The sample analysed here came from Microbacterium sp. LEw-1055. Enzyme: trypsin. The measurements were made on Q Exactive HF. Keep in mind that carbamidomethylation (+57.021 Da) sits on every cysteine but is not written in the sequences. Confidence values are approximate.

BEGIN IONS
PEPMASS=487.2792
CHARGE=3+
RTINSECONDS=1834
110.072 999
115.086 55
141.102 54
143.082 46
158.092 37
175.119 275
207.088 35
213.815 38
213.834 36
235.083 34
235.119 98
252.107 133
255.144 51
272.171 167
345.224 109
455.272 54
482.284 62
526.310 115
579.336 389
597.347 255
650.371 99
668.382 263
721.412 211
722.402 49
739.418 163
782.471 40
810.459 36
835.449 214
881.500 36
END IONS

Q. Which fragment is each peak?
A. 175.119 is y1, 345.224 is y3, 482.284 is y4, 579.336 is y5, 650.371 is y6, 721.412 is y7, 455.272 is b4, 526.310 is b5, 597.347 is b6, 668.382 is b7, 739.418 is b8, 810.459 is b9, 881.500 is b10, 158.092 is y1-17, 255.144 is b5-17^2+, 722.402 is b8-17, 115.086 is int(AA-28), 143.082 is int(AA), 235.119 is int(PH), 110.072 is Imm-H

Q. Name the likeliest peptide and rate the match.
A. RLNAAAAAAAPHGLR (prob. 99%)

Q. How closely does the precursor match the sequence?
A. Calculated m/z: 487.2795; error: -0.7 ppm.

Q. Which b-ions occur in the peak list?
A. b4, b5, b6, b7, b8, b9 and b10.

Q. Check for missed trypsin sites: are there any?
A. Number missed: 1, directly after R1.

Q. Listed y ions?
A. y1, y3, y4, y5, y6 and y7.